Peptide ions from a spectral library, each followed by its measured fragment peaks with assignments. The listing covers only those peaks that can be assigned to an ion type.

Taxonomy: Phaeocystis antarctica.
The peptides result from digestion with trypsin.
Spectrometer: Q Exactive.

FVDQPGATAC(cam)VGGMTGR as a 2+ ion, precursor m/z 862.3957
120.081 401 F immonium
133.043 101 C(cam) immonium
175.119 115 y1
219.149 427 a2
226.118 120 internal PGA
247.144 317 b2
331.143 59 internal AC(cam)V
333.188 38 y3
362.172 153 b3
578.272 239 y6
617.784 196 y13(2+)
677.341 46 y7
837.371 189 y8
908.403 173 y9
1009.451 229 y10
1080.486 116 y11
1137.500 199 y12
1234.562 999 y13
1477.659 58 y15
Match probability: 99%

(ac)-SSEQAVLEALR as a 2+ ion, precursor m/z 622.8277
86.097 999 L/I immonium
101.071 132 Q immonium
102.055 237 a1
143.118 46 internal AV-CO
171.112 45 internal AV
175.119 308 y1
189.087 72 a2
199.071 172 b2-H2O
200.102 48 internal QA
215.139 78 internal LE-CO
217.081 138 b2
243.133 64 internal LE
288.202 53 y2
328.113 84 b3-H2O
345.139 79 internal SEQ
346.123 80 b3
359.240 116 y3
474.181 79 b4
488.287 134 y4
545.220 106 b5
601.366 253 y5
700.435 203 y6
771.471 249 y7
882.502 48 y8-NH3
899.534 130 y8
Match probability: 99%